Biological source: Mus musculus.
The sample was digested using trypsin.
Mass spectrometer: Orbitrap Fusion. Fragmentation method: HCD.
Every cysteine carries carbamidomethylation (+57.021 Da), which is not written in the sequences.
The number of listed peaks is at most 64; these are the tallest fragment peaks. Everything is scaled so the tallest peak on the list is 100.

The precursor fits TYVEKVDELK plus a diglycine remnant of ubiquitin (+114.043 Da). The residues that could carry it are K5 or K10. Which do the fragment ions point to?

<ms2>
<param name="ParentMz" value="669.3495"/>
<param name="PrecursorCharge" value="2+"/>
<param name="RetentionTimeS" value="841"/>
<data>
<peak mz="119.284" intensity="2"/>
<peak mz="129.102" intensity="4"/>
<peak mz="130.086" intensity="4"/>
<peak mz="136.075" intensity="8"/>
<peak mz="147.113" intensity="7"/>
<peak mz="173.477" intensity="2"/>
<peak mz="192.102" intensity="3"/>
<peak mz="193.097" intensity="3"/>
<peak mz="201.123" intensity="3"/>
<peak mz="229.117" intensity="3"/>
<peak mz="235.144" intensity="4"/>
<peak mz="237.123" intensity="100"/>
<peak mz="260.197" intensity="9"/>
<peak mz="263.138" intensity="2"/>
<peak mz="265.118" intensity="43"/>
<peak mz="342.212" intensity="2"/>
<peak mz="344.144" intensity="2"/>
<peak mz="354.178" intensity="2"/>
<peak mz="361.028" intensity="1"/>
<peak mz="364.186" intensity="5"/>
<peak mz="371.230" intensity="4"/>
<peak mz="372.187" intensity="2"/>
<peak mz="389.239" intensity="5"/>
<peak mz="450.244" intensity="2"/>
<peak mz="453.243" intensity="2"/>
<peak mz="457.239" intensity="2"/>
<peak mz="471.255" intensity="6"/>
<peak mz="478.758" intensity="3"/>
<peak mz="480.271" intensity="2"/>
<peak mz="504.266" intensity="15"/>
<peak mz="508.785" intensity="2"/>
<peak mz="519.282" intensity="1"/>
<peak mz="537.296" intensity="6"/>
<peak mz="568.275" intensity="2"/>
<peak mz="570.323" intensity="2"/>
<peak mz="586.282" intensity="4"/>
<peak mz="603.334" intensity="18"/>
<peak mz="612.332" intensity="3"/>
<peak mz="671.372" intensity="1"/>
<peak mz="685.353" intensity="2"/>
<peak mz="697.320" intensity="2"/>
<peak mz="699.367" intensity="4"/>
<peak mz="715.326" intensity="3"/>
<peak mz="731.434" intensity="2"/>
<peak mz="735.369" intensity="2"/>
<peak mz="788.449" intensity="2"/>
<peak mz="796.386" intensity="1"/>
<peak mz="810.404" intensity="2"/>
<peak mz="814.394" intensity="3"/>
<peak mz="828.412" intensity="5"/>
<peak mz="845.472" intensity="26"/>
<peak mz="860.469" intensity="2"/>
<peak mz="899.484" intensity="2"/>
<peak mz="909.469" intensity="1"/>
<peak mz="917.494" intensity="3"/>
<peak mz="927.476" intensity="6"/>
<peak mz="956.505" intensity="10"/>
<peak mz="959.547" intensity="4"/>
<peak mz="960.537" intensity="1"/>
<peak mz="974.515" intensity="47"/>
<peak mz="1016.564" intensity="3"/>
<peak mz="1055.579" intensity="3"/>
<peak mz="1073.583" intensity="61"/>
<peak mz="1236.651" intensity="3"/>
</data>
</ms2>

The modification resides on K5; written in full, TYVEK[+114.0429]VDELK. Ion evidence (y2 at 260.197, y4 at 504.266 and y5 at 603.334) fits K5, not K10.

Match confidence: 99%
Labelled peaks: 129.102 (y1-18), 130.086 (y1-17), 136.075 (imm(Y)), 147.113 (y1), 201.123 (internal VE-28), 229.117 (internal VE), 235.144 (internal YV-28), 237.123 (a2), 260.197 (y2), 263.138 (internal YV), 265.118 (b2), 342.212 (internal K[+114.0429]V), 344.144 (internal VDE), 354.178 (internal EK[+114.0429]-18), 364.186 (b3), 371.230 (y3-18), 372.187 (internal EK[+114.0429]), 389.239 (y3), 453.243 (internal VEK[+114.0429]-18), 457.239 (internal K[+114.0429]VD), 471.255 (internal VEK[+114.0429]), 478.758 (y7-18^2), 504.266 (y4), 537.296 (y8^2), 570.323 (internal VEK[+114.0429]V), 586.282 (internal EK[+114.0429]VD), 603.334 (y5), 735.369 (b5), 845.472 (y6), 956.505 (y7-18), 974.515 (y7), 1055.579 (y8-18), 1073.583 (y8), 1236.651 (y9)